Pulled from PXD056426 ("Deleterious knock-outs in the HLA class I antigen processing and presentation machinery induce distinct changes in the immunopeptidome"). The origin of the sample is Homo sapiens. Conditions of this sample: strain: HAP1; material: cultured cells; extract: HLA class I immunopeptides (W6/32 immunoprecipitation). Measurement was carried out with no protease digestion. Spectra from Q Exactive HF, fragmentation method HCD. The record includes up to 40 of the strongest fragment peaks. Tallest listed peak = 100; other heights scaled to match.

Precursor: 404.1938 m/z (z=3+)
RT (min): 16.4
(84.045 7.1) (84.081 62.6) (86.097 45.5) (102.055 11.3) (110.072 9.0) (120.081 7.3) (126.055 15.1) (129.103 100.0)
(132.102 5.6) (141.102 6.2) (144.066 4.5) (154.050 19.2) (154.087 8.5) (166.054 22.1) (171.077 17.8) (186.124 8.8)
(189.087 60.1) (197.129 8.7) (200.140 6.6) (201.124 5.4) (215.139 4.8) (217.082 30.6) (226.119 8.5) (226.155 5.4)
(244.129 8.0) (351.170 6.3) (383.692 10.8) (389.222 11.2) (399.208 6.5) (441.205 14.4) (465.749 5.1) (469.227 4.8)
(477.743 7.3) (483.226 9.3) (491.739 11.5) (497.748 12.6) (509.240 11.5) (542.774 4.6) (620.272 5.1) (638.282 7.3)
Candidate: SEIDKEGTGKM[Oxidation]
Assignment confidence: 0.99
Modifications: oxidation on M11
Molecular formula: C48H83N13O21S
Monoisotopic mass: 1209.5547 Da
Mass error: +4.0 ppm
Protein match: Centrin-2 (CETN2, P41208)
Protein positions: 74-84
Measured neutral mass: 1209.560 Da
Order not fixed by the main ion series: S1-E2, G7-T8, G9-K10
Fragment ions:
- 84.045: immonium E-H2O
- 84.081: immonium K-NH3
- 86.097: immonium L/I
- 102.055: immonium E
- 166.054: y1
- 189.087: a2
- 217.082: b2
- 351.170: y3
- 383.692: y7++
- 441.205: y8++
- 465.749: y9-CH4SO++
- 497.748: y9++
- 509.240: y5
- 620.272: y6-H2O
- 638.282: y6